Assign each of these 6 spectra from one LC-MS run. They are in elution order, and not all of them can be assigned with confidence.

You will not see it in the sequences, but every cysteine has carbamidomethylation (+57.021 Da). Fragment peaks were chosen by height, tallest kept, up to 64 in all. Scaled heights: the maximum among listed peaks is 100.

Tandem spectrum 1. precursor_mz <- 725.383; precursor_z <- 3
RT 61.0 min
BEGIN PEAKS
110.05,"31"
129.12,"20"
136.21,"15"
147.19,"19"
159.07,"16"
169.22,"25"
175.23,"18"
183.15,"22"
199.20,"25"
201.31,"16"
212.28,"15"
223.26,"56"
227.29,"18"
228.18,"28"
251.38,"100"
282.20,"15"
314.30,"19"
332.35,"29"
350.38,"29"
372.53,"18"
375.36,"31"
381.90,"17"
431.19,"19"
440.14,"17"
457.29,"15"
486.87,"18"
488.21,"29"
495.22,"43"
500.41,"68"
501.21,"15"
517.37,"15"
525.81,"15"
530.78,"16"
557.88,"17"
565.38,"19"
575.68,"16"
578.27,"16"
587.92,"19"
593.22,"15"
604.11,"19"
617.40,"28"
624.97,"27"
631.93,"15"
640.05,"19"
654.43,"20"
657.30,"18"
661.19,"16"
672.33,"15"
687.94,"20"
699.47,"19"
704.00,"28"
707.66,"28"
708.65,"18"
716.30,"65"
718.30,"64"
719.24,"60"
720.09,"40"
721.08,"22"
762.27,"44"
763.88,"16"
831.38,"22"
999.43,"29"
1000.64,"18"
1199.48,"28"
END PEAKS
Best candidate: CKDISSAVQANPALTELSLR isolated at M+1, probability 0.55; else CKDISSAVQAN[Deamidated]PALTELSLR, probability 0.30
Protein match: Ribonuclease inhibitor (Rnh1, Q91VI7)
Species: Mus musculus
Neutral mass: 2173.127 Da (M+1 peak)
Peak labels for the first candidate: 431.19 (b8^2+) | 488.21 (y4) | 495.22 (b9^2+) | 500.41 (y9^2+) | 530.78 (b10^2+) | 587.92 (b11^2+) | 593.22 (y11^2+) | 604.11 (b5) | 617.40 (y5) | 657.30 (y12^2+) | 718.30 (y6) | 762.27 (b7) | 831.38 (y7) | 999.43 (y9)

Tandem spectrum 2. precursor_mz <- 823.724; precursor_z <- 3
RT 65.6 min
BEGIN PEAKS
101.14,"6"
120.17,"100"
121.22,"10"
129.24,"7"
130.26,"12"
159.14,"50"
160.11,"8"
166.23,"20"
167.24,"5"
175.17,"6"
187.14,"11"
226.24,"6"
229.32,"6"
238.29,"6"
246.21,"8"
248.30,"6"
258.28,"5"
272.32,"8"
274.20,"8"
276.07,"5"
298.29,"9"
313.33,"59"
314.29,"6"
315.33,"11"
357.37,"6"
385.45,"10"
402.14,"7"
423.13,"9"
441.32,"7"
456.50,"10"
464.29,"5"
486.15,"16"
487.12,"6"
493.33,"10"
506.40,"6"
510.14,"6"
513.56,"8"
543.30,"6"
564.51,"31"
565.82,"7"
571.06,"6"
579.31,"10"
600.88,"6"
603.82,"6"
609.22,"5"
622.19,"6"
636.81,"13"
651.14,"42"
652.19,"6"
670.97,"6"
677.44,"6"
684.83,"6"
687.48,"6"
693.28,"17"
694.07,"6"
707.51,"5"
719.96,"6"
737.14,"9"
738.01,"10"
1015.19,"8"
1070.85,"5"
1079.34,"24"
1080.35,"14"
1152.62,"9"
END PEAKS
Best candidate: KVQHAPPEMGPQPSAEASWQFF, probability 0.85; else something unlisted, probability 0.15
Chemical formula: C113H161N29O32S
Protein match: S-arrestin (Sag, P20443)
Species: Mus musculus
Neutral mass: 2468.150 Da
Specificity: one end was not made by the enzyme
Peak labels: 101.14 (a1) | 120.17 (immonium F) | 159.14 (immonium W) | 166.23 (y1) | 313.33 (y2) | 441.32 (y3) | 493.33 (b4) | 564.51 (b5) | 651.14 (b12^2+) | 1015.19 (b19^2+) | 1079.34 (b20^2+) | 1152.62 (b21^2+ or y10-17)

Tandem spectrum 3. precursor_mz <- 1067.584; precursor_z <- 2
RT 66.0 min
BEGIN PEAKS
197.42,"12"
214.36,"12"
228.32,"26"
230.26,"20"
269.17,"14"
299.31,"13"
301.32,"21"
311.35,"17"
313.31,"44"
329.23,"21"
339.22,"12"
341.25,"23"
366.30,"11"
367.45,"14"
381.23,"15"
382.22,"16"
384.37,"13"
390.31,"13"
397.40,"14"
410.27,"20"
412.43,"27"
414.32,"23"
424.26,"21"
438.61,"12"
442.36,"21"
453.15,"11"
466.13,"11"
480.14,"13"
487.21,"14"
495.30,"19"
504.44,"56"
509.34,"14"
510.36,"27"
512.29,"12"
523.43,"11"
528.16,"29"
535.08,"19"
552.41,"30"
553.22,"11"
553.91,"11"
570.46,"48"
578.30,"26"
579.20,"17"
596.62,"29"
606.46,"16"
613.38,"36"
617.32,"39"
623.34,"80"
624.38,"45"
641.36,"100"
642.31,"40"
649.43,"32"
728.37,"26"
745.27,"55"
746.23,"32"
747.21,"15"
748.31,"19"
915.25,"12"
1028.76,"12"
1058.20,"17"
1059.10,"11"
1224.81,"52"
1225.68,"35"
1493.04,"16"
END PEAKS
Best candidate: LGGLTQAPGN[Deamidated]PVLAVQINQDK, probability 0.50; else LGGLTQAPGNPVLAVQINQDK isolated at M+1, probability 0.40
Protein match: Splicing factor U2AF 65 kDa subunit (U2af2, P26369)
Species: Mus musculus
Neutral mass: 2133.153 Da
Peak labels for the first candidate: 228.32 (b3) | 313.31 (a4) | 341.25 (b4) | 390.31 (y3) | 414.32 (a5) | 424.26 (b5-18) | 442.36 (b5) | 487.21 (y4-17) | 504.44 (y4) | 552.41 (b6-18) | 570.46 (b6) | 617.32 (y5) | 623.34 (b7-18) | 641.36 (b7) | 642.31 (b7 iso1) | 728.37 (y6-17) | 745.27 (y6) | 746.23 (y6 iso1) | 1028.76 (y9) | 1224.81 (y11) | 1225.68 (y11 iso1)

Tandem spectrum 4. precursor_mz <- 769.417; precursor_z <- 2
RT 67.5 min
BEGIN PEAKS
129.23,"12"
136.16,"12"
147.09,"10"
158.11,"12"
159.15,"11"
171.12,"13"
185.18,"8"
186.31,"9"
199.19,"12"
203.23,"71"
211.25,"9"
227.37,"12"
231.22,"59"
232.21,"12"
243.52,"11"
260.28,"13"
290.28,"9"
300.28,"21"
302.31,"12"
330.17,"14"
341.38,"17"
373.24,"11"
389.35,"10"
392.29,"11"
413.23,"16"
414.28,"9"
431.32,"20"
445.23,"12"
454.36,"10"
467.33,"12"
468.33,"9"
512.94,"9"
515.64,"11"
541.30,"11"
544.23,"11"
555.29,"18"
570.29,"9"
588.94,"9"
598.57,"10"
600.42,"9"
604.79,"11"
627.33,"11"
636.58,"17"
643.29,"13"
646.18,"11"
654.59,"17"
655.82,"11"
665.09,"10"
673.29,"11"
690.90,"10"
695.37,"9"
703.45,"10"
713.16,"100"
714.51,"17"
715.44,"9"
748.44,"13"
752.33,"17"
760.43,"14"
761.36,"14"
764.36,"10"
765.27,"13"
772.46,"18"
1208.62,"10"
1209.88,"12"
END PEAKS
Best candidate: MVVDSAYEVIK[Carbamyl]LK, probability 0.90
Chemical formula: C69H116N16O21S
Protein match: L-lactate dehydrogenase B chain (Ldhb, P16125)
Species: Mus musculus
Neutral mass: 1536.819 Da
Peak labels: 136.16 (immonium Y) | 147.09 (y1) | 203.23 (a2) | 231.22 (b2) | 260.28 (y2) | 302.31 (a3) | 330.17 (b3) | 413.23 (y3-18) | 431.32 (y3) | 445.23 (b4) | 544.23 (y4) | 643.29 (y5) | 654.59 (y11^2+) | 748.44 (b7-18) | 760.43 (parent-18^2+) | 772.46 (y6) | 1208.62 (y10)

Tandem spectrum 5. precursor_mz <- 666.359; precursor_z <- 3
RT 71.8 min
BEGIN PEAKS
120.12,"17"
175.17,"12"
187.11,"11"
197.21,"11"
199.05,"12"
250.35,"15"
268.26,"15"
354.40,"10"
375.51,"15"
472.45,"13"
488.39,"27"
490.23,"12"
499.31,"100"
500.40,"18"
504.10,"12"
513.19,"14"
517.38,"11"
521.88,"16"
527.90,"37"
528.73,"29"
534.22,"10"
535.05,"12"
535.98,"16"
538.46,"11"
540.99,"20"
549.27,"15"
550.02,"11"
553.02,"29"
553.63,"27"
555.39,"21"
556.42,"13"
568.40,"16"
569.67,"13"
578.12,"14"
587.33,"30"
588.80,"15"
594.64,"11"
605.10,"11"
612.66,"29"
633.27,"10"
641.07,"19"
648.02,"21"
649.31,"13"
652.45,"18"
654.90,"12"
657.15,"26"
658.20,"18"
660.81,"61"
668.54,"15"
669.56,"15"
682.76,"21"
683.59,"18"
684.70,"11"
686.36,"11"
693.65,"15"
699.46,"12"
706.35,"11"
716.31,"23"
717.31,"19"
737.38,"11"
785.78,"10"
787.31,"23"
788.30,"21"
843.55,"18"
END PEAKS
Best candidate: RWLVLCN[Deamidated]PGLAEVIAER, probability 0.95
Chemical formula: C89H145N25O25S
Protein match: Glycogen phosphorylase, muscle form (Pygm, Q9WUB3)
Species: Mus musculus
Neutral mass: 1996.055 Da
Peak labels: 175.17 (y1) | 472.45 (b7^2+) | 488.39 (y4) | 527.90 (y10^2+) | 549.27 (b9^2+) | 555.39 (b4) | 587.33 (y5) | 668.54 (b5) | 716.31 (y6) | 787.31 (y7)

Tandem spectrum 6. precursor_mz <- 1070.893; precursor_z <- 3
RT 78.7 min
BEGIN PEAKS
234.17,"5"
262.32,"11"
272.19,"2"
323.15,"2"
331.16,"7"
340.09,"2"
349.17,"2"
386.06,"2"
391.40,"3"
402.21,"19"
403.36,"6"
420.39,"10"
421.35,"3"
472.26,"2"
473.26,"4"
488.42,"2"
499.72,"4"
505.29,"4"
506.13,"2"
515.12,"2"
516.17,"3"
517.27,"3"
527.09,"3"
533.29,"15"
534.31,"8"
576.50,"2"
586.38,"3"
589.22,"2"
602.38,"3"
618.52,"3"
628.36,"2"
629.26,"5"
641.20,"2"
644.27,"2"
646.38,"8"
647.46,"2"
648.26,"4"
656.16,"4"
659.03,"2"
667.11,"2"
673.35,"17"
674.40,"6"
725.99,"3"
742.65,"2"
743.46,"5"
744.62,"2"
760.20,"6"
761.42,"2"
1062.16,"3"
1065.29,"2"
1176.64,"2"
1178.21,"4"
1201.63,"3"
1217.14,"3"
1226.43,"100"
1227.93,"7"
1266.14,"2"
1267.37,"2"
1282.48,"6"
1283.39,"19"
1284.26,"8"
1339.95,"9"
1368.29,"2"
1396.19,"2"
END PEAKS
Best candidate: NFSAIINPPQACILAIGASEDKLIPADNEK isolated at M+1, probability 0.30; else NFSAIINPPQACILAIGASEDKLIPADN[Deamidated]EK, probability 0.25; else NFSAIINPPQ[Deamidated]ACILAIGASEDKLIPADNEK, probability 0.15; else something unlisted, probability 0.30
Neutral mass: 3209.657 Da (M+1 peak)
Peak labels for the first candidate: 234.17 (a2) | 262.32 (b2) | 331.16 (b3-18) | 349.17 (b3) | 402.21 (b4-18) | 403.36 (b4-18 iso1) | 420.39 (b4 or b8-18^2+) | 505.29 (y4) | 533.29 (b5) | 628.36 (b6-18) | 646.38 (b6) | 647.46 (b6 iso1) | 673.35 (y6) | 674.40 (y6 iso1) | 743.46 (b7-17) | 744.62 (b7-17 iso1)

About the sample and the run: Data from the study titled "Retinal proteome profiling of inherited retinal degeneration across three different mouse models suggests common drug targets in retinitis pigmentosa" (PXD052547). The sample was prepared from Mus musculus. Experimental condition: material: retina; genotype: RhoP23H/WT heterozygous; health: retinitis pigmentosa model (autosomal dominant). Proteolytic enzyme: trypsin. Instrument and fragmentation method: Orbitrap Fusion Lumos, HCD. Fragment tolerance: 0.5 m/z.